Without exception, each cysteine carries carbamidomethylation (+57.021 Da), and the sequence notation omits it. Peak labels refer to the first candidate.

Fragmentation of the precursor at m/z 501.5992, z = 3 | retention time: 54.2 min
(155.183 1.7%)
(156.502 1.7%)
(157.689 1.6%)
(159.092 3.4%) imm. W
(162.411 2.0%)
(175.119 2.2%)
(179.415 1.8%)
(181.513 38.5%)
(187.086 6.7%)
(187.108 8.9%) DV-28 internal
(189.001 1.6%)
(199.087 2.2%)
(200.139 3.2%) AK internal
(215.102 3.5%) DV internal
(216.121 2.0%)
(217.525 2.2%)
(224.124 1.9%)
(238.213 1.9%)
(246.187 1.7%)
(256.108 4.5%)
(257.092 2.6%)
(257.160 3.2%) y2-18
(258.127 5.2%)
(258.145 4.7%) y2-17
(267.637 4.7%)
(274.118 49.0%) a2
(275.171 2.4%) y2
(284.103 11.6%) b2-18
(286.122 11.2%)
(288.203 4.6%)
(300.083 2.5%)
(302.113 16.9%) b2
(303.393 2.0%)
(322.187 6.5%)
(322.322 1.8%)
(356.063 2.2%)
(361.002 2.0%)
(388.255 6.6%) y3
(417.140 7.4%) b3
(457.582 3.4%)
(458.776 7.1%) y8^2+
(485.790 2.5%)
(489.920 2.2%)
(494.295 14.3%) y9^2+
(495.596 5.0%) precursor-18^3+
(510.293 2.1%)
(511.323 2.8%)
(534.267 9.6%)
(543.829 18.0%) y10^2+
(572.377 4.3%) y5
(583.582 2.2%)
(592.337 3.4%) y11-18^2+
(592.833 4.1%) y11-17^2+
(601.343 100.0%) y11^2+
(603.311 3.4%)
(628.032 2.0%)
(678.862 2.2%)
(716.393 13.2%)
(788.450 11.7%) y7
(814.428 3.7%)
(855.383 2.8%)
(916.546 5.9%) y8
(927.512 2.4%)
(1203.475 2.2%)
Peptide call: DWDVAKTDALLQK
Estimated confidence: secure
Formula: C67H107N17O22
Calculated mass: 1501.7777 Da
Precursor mass error: -1.3 ppm
Bonds covered: 8 of 12
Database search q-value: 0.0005
From protein: Uncharacterized protein (CHLRE_06g278700v5, A0A2K3DPG6)
Organism: Chlamydomonas reinhardtii
Stretches of unproven order: D1-W2, T7-D8, A9-L10, Q12-K13

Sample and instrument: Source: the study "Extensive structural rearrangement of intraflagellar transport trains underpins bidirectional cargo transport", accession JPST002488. The sample was prepared from Chlamydomonas reinhardtii. The sample: strain: CC-4422 (dhc1b-3, mt+); genotype: dhc1b-3 temperature-sensitive dynein-2 heavy chain mutant; material: cilia; treatment: 34 °C for 10 hours, in situ DSSO cross-linking; medium: Tris-acetate-phosphate (TAP); extract: DSSO cross-linked peptides, size exclusion chromatography fraction; fraction: SEC B12. Proteolysis was carried out with trypsin. Which instrument? Orbitrap Eclipse.